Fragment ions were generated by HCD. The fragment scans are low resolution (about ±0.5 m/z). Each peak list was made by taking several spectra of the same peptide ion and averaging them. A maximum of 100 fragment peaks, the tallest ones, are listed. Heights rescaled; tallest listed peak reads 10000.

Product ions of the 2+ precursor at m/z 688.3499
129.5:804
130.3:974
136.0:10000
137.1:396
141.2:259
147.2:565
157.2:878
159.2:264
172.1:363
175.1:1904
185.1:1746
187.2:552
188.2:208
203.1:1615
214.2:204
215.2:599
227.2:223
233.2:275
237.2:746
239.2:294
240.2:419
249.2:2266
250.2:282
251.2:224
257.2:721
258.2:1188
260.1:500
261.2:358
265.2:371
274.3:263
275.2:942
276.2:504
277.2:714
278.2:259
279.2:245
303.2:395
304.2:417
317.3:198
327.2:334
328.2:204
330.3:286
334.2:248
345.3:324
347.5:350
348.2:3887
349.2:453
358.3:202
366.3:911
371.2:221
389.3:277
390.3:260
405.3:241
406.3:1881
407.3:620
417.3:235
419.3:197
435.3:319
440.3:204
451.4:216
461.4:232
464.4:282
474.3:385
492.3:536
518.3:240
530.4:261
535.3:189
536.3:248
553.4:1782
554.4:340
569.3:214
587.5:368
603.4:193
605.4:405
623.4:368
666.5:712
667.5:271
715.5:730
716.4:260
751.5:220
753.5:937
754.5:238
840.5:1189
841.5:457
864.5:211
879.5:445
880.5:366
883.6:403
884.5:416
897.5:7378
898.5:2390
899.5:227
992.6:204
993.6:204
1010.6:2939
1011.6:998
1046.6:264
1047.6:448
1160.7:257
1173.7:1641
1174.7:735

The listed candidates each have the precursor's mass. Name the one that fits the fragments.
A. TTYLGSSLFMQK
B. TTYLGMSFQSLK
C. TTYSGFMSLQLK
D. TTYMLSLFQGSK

A, peptide TTYLGSSLFMQK. Ion matches (b and y): 15 for A, 13 for B, 7 for C and 9 for D.

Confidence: 99%
Interpreted peaks:
imm Y: 136.0
y_1: 147.2
a_2: 175.1
b_2-H2O: 185.1
b_2: 203.1
y_2-H2O: 257.2
y_2-NH3: 258.2
y_2: 275.2
b_3-H2O: 348.2
b_3: 366.3
y_3-NH3: 389.3
y_3: 406.3
y_3 isotope: 407.3
a_4: 451.4
b_4-H2O: 461.4
b_5-H2O: 518.3
y_4-H2O: 535.3
y_4: 553.4
y_4 isotope: 554.4
b_6-H2O: 605.4
b_6: 623.4
y_5: 666.5
y_5 isotope: 667.5
y_6: 753.5
y_6 isotope: 754.5
y_7: 840.5
y_7 isotope: 841.5
y_8-H2O: 879.5
y_8: 897.5
y_8 isotope: 898.5
y_9-H2O: 992.6
y_9: 1010.6
y_9 isotope: 1011.6
y_10: 1173.7
y_10 isotope: 1174.7